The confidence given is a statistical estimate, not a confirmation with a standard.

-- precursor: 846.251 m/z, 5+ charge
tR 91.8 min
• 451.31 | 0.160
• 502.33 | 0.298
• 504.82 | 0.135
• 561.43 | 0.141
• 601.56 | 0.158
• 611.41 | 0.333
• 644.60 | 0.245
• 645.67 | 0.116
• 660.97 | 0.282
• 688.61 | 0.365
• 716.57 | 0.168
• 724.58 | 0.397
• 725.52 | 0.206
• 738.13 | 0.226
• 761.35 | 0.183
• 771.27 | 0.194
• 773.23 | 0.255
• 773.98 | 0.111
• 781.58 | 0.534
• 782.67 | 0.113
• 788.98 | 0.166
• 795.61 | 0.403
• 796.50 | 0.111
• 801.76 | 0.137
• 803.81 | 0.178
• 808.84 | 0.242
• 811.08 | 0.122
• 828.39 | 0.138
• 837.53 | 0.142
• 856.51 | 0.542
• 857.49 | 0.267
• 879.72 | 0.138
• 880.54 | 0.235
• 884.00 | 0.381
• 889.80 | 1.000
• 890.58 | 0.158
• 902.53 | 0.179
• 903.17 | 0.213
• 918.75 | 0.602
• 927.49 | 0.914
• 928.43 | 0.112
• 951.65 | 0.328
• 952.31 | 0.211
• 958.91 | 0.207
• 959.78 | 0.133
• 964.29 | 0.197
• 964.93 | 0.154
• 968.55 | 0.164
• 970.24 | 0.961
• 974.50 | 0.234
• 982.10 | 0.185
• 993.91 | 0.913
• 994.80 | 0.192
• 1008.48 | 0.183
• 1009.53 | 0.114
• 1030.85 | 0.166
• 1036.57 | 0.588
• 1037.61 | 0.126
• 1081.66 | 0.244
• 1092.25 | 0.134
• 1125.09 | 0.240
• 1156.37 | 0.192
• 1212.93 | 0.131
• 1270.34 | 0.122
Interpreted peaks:
ion	m/z
y21 3+	889.80
y23 3+	970.24
y22 3+	927.49
y24 3+	993.91
b23 3+	918.75
y25 3+	1036.57
y8	856.51
b13 2+	781.58
y12 2+	795.61
y10 2+	688.61
b24 3+	951.65
b11 2+	660.97
y8 13C	857.49
y6	644.60
y11 2+	738.13
b19 2+	1156.37
y18 3+	761.35
b8	1008.48
y14 2+	902.53
b9 2+	561.43
b8 2+	504.82
b18 2+	1092.25
b20 2+	1212.93
y6 13C	645.67
b8 13C	1009.53
Best candidate: LHEEEIQELQAQIQEQHVQIDVDVSK(+304.21)PDLTAALR - confident
PTMs: a TMTpro tag on K26; Formula: C177[13C]7H301N49[15N]2O62; Matched intensity: 57%; Bond coverage: 15 of 33; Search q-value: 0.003; Protein match: Vimentin (VIM, P08670); Species: Homo sapiens; Residues whose order the peaks leave open: L1-E8, Q14-Q16, H17-V18, D21-V22, S25-K26, P27-D28, L29-R34

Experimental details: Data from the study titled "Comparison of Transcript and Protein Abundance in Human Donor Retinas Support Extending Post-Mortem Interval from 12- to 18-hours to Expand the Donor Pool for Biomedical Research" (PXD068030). Origin (species): Homo sapiens. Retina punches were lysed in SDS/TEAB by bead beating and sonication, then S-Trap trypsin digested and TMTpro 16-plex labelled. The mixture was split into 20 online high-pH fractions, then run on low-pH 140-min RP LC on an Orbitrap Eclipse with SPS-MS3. Conditions of this sample: material: retina (macular punch inferior to fovea); mixed in multiplex: post-mortem interval 12 h and 18 h, 7 donors; fraction: high pH fraction 23% acetonitrile. Digested with trypsin. Setup: Orbitrap Eclipse, CID. Expect fragment mass errors of up to 0.5 m/z.